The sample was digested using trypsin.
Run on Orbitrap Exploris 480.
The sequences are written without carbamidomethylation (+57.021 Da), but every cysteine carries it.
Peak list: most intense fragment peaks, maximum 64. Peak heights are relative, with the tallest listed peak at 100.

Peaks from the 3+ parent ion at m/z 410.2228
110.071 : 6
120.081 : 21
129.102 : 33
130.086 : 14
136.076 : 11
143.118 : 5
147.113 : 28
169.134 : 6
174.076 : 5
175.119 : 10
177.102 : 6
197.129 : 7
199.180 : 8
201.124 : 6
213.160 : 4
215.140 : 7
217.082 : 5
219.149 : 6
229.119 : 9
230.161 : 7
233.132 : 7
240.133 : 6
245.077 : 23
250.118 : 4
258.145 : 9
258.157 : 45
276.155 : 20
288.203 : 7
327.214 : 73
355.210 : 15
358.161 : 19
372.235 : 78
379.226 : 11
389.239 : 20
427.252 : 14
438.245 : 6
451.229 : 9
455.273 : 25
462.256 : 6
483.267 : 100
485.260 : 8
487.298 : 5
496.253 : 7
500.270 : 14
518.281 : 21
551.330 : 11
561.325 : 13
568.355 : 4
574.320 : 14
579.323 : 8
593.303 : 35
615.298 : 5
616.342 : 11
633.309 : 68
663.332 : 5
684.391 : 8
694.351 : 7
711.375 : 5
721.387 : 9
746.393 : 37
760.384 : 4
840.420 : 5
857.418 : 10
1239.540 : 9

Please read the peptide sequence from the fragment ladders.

Converting the precursor at m/z 410.2228 (3+) to neutral mass gives 1227.647 Da.

y ladder as read from the C-terminus, with water plus a proton (19.018) as the base:
y1 147.113: +128.095 = K
y2 276.155: +129.042 = E
y3 389.239: +113.084 = L/I
y4 518.281: +129.042 = E
y5 633.309: +115.028 = D
y6 746.393: +113.084 = L/I
Subtract the last y ion from the whole peptide (MH+): 482.26 = a gap, not read here

b series (read from the N-terminus; start 1.007, a proton):
b2 258.157: +257.150 = possibly E + K, or R + T
b3 355.210: +97.053 = P
b4 483.267: +128.057 = Q
b6 711.375: +228.108 = possibly D + L/I, or E + V, or M + P
b7 840.420: +129.045 = E
The whole peptide (MH+ - H2O) lies 370.22 above the last b ion, matching a gap, not read here

Sequence with mass gaps: <257.150>PQLDELEK. Read L as L or I.

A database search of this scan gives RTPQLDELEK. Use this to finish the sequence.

257.150: RT, 257.149 by calculation
Whole peptide: calculated 1227.646 Da, measured 1227.647.

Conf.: high
Peak assignments: 129.102 y1-18, 130.086 y1-17, 147.113 y1, 201.124 internal LD-28, 217.082 internal DE-28, 229.119 internal LD, 230.161 a2, 233.132 b4-18^2+, 245.077 internal DE, 258.145 y2-18, 258.157 b2, 276.155 y2, 327.214 a3, 355.210 b3, 358.161 internal LDE, 389.239 y3, 455.273 a4, 483.267 b4, 500.270 y4-18, 518.281 y4, 579.323 b5-17, 615.298 y5-18, 633.309 y5, 694.351 b6-17, 711.375 b6, 746.393 y6, 840.420 b7, 857.418 y7-17